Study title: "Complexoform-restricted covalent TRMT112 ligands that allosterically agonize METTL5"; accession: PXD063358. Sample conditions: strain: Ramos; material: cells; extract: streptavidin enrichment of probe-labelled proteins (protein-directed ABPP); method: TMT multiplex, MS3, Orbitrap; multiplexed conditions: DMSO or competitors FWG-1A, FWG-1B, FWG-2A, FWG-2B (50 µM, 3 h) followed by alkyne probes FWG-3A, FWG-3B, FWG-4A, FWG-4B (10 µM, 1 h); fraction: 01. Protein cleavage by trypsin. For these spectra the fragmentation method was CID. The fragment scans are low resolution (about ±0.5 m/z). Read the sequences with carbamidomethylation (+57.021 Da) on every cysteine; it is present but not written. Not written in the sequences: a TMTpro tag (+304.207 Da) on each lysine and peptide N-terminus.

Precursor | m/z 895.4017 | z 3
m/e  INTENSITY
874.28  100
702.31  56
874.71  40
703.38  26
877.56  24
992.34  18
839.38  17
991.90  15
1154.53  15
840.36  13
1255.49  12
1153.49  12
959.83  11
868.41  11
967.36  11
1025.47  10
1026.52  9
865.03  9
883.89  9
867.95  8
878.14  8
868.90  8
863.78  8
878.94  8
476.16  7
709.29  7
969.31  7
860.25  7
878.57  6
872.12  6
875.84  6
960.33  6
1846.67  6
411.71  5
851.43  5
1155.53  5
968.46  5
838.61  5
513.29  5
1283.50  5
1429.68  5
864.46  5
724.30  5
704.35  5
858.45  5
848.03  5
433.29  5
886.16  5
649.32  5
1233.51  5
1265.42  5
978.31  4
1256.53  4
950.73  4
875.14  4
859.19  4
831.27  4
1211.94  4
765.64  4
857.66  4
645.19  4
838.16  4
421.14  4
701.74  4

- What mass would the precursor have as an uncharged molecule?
  Multiplying (m/z − 1.00728) by 3 gives a neutral mass of 2683.183 Da.

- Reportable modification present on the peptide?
  Yes, the peptide carries oxidation on M2.

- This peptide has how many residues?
  20 amino acid residues.

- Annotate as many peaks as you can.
  433.29 b1 | 476.16 y4 | 513.29 y9 2+ | 701.74 y12 2+ | 702.31 y6 | 703.38 y6 M+1 | 709.29 b3 | 831.27 y14 2+ | 839.38 y7 | 967.36 b5 | 992.34 b14 2+ | 1025.47 y9 | 1153.49 b7 | 1154.53 y10 | 1211.94 b18 2+ | 1255.49 y11 or b19 2+ | 1265.42 b8-NH3 | 1429.68 b9 | 1846.67 y16

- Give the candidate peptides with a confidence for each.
  1) QM(+15.99)EEEGEEFTEGEHPETLSR - very high, 99%